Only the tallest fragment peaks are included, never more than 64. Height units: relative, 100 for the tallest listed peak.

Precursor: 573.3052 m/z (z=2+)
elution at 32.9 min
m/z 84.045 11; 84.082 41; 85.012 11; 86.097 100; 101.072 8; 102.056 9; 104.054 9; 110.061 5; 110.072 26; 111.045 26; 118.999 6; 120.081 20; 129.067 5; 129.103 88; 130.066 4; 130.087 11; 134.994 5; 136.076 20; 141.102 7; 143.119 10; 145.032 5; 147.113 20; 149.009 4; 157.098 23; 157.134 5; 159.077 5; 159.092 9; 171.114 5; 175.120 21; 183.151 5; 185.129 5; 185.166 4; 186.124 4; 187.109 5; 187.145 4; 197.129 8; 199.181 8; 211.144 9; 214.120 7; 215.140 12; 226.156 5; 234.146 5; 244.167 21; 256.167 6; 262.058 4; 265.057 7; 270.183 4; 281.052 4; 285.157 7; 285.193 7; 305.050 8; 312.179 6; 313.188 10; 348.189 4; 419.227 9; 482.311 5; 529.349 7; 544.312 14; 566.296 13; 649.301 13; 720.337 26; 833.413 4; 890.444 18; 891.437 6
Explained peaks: y1 at 147.113 | y2 at 244.167 | y6 at 649.301 | y7 at 720.337 | y9 at 890.444 | b2 at 157.098 | b3 at 256.167 | b4 at 313.188 | y1-NH3 at 130.087 | y2-H2O at 226.156 | a2 at 129.103 | a4 at 285.193 | int AG-CO at 101.072 | int AG at 129.067 | int GI-CO at 143.119 | int IA-CO at 157.134 | int GI at 171.114 | int IA at 185.129 | int VGI at 270.183 | immonium K-NH3 at 84.082 | immonium L/I at 86.097
ID: GVVGIAGC[+57.0215]TSPK
Confidence: 99%
Close rivals: -
Calculated monoisotopic mass: 1144.5910 Da | Cleavages seen: 7 of 11 | Order not shown by the fragments: G1-V2, G7-S10

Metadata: The study covers Candidatus Kuenenia stuttgartensis and Candidatus Brocadia sapporoensis. Recorded for this sample: material: enrichment culture biomass. Protease: trypsin. Run on Q Exactive, fragmented with HCD.